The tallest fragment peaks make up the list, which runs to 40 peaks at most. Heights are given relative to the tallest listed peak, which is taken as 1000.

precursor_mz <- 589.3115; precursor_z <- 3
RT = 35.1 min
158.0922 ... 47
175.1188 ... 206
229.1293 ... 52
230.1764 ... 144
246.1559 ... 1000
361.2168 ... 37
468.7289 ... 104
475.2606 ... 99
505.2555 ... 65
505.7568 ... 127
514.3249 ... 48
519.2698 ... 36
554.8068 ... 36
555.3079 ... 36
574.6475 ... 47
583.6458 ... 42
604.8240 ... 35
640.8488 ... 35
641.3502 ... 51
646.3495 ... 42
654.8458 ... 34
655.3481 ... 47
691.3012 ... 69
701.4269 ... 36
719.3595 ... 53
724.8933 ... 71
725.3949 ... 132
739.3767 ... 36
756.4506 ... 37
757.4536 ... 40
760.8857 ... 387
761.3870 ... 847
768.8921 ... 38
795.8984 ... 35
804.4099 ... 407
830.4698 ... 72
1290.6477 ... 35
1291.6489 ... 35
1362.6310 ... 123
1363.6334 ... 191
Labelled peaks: no ion series assigned
Top candidate: no confident match
Measured neutral mass: 1764.913 Da

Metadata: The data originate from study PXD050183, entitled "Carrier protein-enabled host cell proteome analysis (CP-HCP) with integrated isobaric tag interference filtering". The sample under study is from Escherichia coli. Sample details: strain: DH5-alpha; material: cell lysate digest; medium: LB broth. The proteins underwent trypsin digestion. Measured on Orbitrap Fusion (HCD).